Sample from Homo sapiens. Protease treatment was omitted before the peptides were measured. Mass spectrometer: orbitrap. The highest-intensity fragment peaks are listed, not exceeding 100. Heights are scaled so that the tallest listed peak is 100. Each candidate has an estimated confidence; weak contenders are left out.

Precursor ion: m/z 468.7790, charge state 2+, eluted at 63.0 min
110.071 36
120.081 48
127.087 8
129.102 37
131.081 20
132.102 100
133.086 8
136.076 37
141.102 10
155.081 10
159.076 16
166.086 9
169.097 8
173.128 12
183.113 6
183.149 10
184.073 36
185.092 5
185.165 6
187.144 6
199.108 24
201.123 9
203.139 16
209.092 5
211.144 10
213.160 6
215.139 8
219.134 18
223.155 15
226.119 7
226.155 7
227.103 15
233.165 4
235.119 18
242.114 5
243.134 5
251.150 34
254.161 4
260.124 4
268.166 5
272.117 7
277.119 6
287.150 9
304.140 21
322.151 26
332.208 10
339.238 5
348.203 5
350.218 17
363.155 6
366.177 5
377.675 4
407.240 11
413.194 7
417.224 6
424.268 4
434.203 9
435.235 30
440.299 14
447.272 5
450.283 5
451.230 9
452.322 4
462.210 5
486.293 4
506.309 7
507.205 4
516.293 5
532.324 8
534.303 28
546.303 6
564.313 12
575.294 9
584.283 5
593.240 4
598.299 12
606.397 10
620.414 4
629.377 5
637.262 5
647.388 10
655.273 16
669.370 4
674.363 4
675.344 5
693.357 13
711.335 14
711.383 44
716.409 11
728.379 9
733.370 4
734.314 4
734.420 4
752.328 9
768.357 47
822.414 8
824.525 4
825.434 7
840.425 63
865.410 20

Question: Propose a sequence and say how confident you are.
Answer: {"SPHLVLSAL": "99%"}

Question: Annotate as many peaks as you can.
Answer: 110.07 is imm(H) | 132.10 is y1 | 185.09 is b2 | 203.14 is y2 | 304.14 is b3-H2O | 322.15 is b3 | 348.20 is int. PHL | 350.22 is int. HLV | 407.24 is a4 | 417.22 is b4-H2O | 435.24 is b4 | 447.27 is int. PHLV | 506.31 is a5 | 516.29 is b5-H2O | 534.30 is b5 | 629.38 is b6-H2O | 647.39 is b6 | 716.41 is b7-H2O | 734.42 is b7

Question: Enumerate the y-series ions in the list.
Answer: y1 and y2.